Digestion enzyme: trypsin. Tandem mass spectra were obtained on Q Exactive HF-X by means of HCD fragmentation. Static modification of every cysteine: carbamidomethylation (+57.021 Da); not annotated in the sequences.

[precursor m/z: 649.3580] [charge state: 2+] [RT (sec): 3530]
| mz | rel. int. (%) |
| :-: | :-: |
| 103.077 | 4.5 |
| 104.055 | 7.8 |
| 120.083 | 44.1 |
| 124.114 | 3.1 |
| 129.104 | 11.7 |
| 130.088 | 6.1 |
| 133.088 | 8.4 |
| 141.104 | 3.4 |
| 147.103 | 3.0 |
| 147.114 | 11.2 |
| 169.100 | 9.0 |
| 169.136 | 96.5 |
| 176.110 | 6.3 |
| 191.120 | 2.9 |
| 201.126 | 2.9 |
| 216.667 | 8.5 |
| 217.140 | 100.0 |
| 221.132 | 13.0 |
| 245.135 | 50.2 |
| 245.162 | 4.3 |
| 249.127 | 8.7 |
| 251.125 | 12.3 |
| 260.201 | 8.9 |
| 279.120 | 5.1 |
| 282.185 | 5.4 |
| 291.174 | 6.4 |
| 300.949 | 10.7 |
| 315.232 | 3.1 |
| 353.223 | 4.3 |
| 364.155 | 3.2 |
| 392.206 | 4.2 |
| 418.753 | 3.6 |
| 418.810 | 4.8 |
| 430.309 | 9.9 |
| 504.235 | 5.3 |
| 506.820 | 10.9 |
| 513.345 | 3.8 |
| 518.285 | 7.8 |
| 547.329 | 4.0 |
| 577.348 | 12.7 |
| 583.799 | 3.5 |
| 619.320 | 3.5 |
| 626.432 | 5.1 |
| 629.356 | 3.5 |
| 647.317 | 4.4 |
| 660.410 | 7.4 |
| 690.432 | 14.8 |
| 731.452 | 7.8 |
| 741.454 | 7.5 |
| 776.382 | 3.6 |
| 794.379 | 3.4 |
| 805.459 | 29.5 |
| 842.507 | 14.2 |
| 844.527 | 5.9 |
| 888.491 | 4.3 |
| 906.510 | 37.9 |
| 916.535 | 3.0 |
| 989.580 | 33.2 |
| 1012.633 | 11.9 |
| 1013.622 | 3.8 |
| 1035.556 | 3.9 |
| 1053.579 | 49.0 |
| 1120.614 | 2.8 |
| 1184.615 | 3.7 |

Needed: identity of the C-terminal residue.
The residue is lysine (K).

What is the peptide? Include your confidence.
LMFTDIM(+15.99)GIIK [0.99]

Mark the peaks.
* 217.14 = a(2)
* 245.14 = b(2)
* 1053.58 = y(9)
* 120.08 = immonium F
* 906.51 = y(8)
* 989.58 = y(9)-CH4SO
* 805.46 = y(7)
* 690.43 = y(6)
* 842.51 = y(8)-CH4SO
* 221.13 = internal FT-CO
* 577.35 = y(5)
* 251.13 = internal MF-CO
* 129.10 = y(1)-H2O
* 147.11 = y(1)
* 430.31 = y(4)
* 260.20 = y(2)
* 249.13 = internal FT
* 104.06 = immonium M
* 518.29 = y(9)-H2O^2
* 130.09 = y(1)-NH3
* 279.12 = internal MF
* 626.43 = y(6)-CH4SO
* 888.49 = y(8)-H2O
* 392.21 = b(3)
* 513.35 = y(5)-CH4SO
* 1184.62 = y(10)
* 364.16 = internal FTD

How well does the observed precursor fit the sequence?
Theoretical m/z 649.3484; mass error +14.8 ppm.

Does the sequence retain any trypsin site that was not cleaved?
Missed cleavages: none.